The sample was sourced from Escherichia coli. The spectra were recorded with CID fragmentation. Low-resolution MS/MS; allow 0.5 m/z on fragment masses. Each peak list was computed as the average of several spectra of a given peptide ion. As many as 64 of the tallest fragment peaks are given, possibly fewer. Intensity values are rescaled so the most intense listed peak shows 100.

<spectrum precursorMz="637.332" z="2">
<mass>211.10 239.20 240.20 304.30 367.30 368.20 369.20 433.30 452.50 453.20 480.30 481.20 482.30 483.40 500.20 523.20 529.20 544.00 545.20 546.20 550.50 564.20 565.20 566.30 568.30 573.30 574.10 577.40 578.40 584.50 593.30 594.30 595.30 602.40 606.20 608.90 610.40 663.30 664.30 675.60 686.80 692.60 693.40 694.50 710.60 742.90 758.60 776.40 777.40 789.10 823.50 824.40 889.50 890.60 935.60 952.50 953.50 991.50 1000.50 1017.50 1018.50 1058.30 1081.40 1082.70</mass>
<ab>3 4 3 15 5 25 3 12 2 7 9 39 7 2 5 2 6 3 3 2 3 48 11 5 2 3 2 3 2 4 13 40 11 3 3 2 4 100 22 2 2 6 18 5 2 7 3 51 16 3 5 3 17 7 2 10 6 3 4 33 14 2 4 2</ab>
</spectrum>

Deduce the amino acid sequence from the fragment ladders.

The precursor, m/z 637.332 with charge state 2+, has neutral mass 1272.649 Da.

y series (read from the C-terminus; start 19.018, water plus a proton):
y2 304.30: +285.28 = a gap that fits E + R, or V + W (order open)
y3 433.30: +129.00 = E
y4 564.20: +130.90 = M
y5 663.30: +99.10 = V
y6 776.40: +113.10 = L/I
y7 889.50: +113.10 = L/I
y8 1017.50: +128.00 = K/Q
Beyond the last y ion, up to the whole peptide (MH+): 256.16 = a mass that would fit K/Q + K/Q

Reading, N- to C-terminus: {256.16}(K/Q)LLVME{285.28} (unresolved stretches are given as masses). I and L are not distinguished.

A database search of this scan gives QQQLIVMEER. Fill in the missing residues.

QQ weighs 256.117, for the gap of 256.16.
ER weighs 285.144, for the gap of 285.28.
Total: 1272.650 Da calculated, 1272.649 Da from the precursor.

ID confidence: confident
Fragment assignments:
- 304.30: y2+
- 433.30: y3+
- 564.20: y4+
- 663.30: y5+
- 776.40: y6+
- 889.50: y7+
- 1017.50: y8+
- 573.30: y9++
- 1000.50: y8-NH3+
- 239.20: b2-H2O+
- 367.30: b3-H2O+
- 368.20: b3-NH3+
- 480.30: b4-H2O+
- 481.20: b4-NH3+
- 593.30: b5-H2O+
- 594.30: b5-NH3+
- 693.40: b6-NH3+
- 823.50: b7-H2O+
- 952.50: b8-H2O+
- 369.20: b3-NH3+ isotope
- 482.30: b4-NH3+ isotope
- 565.20: y4+ isotope
- 595.30: b5-NH3+ isotope
- 664.30: y5+ isotope
- 694.50: b6-NH3+ isotope
- 777.40: y6+ isotope
- 890.60: y7+ isotope
- 1018.50: y8+ isotope